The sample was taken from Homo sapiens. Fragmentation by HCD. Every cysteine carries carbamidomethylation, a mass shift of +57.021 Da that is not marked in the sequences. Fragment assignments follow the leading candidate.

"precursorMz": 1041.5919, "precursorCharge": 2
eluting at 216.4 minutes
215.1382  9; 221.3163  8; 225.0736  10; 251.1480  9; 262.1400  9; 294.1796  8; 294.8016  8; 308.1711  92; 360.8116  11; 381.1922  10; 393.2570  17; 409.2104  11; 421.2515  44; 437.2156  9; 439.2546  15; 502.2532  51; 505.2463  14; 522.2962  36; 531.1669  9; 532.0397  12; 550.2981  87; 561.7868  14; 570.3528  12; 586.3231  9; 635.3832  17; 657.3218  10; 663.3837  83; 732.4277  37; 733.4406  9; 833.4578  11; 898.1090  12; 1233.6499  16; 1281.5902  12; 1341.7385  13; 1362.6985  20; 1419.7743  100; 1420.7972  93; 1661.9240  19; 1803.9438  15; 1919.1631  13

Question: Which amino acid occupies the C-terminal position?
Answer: Lysine (K)

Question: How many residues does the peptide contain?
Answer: It has 18 residues.

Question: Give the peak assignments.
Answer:
| m/z | ion |
|---|---|
| 262.14 | y2 |
| 409.21 | y3 |
| 522.30 | y4 |
| 635.38 | y5 |
| 732.43 | y6 |
| 1419.77 | y12 |
| 1661.92 | y14 |
| 308.17 | b3 |
| 421.25 | b4 |
| 550.30 | b5 |
| 663.38 | b6 |
| 215.14 | int(LT) |
| 251.15 | int(HI) |
| 437.22 | int(GHIE) |
| 586.32 | int(PLLFD) |

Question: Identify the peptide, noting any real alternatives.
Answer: LGHIELPLTVYNPLLFDK
Posterior probability: 99%